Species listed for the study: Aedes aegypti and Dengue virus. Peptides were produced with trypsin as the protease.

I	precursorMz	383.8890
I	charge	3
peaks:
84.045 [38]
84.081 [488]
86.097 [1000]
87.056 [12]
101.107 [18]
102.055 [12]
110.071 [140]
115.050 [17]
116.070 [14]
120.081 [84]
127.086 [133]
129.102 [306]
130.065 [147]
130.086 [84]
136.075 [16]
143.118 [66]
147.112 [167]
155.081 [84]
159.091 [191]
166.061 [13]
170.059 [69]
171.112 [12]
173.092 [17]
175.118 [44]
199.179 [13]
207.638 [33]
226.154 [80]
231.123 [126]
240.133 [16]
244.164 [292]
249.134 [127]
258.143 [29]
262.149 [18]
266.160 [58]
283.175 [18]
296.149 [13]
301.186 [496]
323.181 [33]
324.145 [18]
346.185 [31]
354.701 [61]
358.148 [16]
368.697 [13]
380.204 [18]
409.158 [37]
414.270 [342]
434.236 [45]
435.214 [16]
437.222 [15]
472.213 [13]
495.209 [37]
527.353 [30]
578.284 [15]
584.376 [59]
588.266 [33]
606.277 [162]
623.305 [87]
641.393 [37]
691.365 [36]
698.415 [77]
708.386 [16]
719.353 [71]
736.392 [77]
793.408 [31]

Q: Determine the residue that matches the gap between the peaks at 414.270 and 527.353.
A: Spacing 113.083 -> leucine or isoleucine (L/I), residue mass 113.084.

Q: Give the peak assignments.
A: y1 +K 147.112; y2 +P 244.164; y3 +G 301.186; y4 +L 414.270; y4++ 207.638; y5 +L 527.353; y6 +G 584.376; y7 +G 641.393; y8 +G 698.415; b2 +KH 266.160; b6 623.305; b7 +L 736.392; b7++ 368.697; y1-H2O 129.102; y1-NH3 130.086; y2-H2O 226.154; y3-H2O 283.175; b2-NH3 249.134; b3-NH3 435.214; b6-NH3 606.277; b7-NH3 719.353; a1 101.107; int GG-CO 87.056; int GG 115.050; int GP-CO 127.086; int GL-CO 143.118; int GP 155.081; int GL 171.112; int HW-CO 296.149; int HW 324.145; int WGGG 358.148; imm. K-NH3 84.081; imm. L/I 86.097; imm. H 110.071; imm. W 159.091

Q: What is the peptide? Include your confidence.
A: KHWGGGLLGPK
Confidence: confident, 99%

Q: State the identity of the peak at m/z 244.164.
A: m/z 244.164 is assigned as y2, that is, the last 2 residues (PK), charge 1+.

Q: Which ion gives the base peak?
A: What appears at m/z 86.097 is imm. L/I, namely the immonium ion of leucine or isoleucine.